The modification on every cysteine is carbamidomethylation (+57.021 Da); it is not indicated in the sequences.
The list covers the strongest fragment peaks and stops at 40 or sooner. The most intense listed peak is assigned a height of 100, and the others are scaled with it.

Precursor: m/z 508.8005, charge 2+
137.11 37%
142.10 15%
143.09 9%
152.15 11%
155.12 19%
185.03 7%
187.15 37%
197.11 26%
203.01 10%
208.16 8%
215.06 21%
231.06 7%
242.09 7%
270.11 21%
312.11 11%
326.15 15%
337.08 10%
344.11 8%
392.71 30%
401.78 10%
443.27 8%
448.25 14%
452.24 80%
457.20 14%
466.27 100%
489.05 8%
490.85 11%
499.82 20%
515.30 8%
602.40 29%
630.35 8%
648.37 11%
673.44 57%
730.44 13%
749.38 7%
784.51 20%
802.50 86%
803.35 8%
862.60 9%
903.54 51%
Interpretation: LTEAK(+8)PVDK(+8)
Chance of being right: 99%
Modified residues: a heavy SILAC label on K5 and a heavy SILAC label on K9 | Elemental formula: C32[13C]12H77N7[15N]4O15 | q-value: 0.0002 | Source protein: Large ribosomal subunit protein bL12m (MRPL12, P52815) | Neutral mass: 1015.586 Da | Order not shown by the fragments: none
Annotated peaks: 466.27 -> y4, 802.50 -> y7, 452.24 -> y8^2+, 673.44 -> y6, 903.54 -> y8, 137.11 -> y1-H2O, 187.15 -> a2, 392.71 -> y7-H2O^2+, 602.40 -> y5, 197.11 -> b2-H2O, 270.11 -> y2, 215.06 -> b2, 499.82 -> p-H2O^2+, 784.51 -> y7-H2O, 155.12 -> y1, 326.15 -> b3-H2O, 448.25 -> y4-H2O, 730.44 -> b7-NH3, 648.37 -> b6, 401.78 -> y7^2+, 862.60 -> b8, 443.27 -> y8-H2O^2+, 630.35 -> b6-H2O, 344.11 -> b3, 803.35 -> y7 isotope

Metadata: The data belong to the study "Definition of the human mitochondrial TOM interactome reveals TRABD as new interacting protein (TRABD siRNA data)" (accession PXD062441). Sampled organism(s): Homo sapiens. Experimental condition: strain: HEK293 Flp-In T-REx; material: whole cell lysate; medium: SILAC DMEM high glucose with 10% dialyzed FBS; time: 72 h after siRNA transfection; silac mix: TRABD siRNA versus non-targeting siRNA. The sample was digested using trypsin. How were the spectra acquired? On Orbitrap Ascend, using HCD. The fragment scans are low resolution (about ±0.5 m/z).